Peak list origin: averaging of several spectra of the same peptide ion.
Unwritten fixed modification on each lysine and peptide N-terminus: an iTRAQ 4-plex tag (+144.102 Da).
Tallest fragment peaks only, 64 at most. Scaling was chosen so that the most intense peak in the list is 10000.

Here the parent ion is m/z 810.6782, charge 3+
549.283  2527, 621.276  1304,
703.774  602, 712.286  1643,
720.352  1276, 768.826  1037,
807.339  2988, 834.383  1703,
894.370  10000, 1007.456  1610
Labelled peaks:
* 621.28 = y5
* 807.34 = y7 +GE
* 894.37 = y8 +S
* 1007.46 = y9 +I
* 549.28 = b4
* 720.35 = b6 +GN
* 834.38 = b7 +N
Top candidate: M(ox)SGIGNNMDDNNISGENNMSR [90%]
Elemental formula: C89[13C]3H152N31[15N]O39S3; Monoisotopic mass: 2429.0128 Da; Intensity explained: 87%

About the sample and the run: The sample was taken from Plasmodium falciparum. Fragmentation was done with HCD.